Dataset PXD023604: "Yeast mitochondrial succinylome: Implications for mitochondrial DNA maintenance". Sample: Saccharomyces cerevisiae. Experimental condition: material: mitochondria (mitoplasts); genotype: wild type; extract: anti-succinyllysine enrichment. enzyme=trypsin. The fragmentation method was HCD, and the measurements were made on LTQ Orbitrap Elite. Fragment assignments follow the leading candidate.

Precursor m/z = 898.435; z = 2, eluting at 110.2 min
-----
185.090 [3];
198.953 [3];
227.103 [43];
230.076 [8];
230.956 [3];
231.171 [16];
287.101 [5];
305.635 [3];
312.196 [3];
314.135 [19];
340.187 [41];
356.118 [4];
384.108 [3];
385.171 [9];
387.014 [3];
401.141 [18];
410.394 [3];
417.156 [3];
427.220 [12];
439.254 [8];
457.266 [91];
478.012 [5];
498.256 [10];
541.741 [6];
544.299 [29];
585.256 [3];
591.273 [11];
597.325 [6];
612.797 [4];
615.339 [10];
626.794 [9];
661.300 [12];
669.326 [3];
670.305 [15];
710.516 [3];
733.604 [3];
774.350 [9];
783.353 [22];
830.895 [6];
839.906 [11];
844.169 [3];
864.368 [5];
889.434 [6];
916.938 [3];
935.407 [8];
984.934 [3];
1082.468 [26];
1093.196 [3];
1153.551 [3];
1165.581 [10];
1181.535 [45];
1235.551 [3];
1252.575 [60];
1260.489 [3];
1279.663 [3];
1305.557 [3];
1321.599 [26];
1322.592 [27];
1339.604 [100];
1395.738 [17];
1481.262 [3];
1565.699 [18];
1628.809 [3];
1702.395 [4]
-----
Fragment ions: 231.17 (y(2)), 457.27 (y(4)), 544.30 (y(5)), 615.34 (y(6)), 1395.74 (y(13)), 230.08 (b(2)), 287.10 (b(3)), 401.14 (b(4)), 864.37 (b(8)), 935.41 (b(9)), 1082.47 (b(10)), 541.74 (b(10)++), 1181.54 (b(11)), 591.27 (b(11)++), 1252.58 (b(12)), 626.79 (b(12)++), 1339.60 (b(13)), 670.31 (b(13)++), 1565.70 (b(15)), 783.35 (b(15)++), 839.91 (b(16)++), 439.25 (y(4)-H2O), 597.33 (y(6)-H2O), 384.11 (b(4)-NH3), 1235.55 (b(12)-NH3), 1321.60 (b(13)-H2O), 1322.59 (b(13)-NH3), 661.30 (b(13)-H2O++), 774.35 (b(15)-H2O++), 830.90 (b(16)-H2O++), 889.43 (prec-H2O++), 227.10 (int PE), 314.14 (int SPE), 340.19 (int PEL), 385.17 (int ASPE), 427.22 (int SPEL)
Rank 1: NDGNPQTHAFVASPELV, very high
PTMs: none; Formula: C78H118N22O27; Intensity explained: 88%; Backbone bonds with an ion: 11 of 16; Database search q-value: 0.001; Taxon: Saccharomyces cerevisiae; Order not shown by the fragments: N1-D2, P5-H8, P14-E15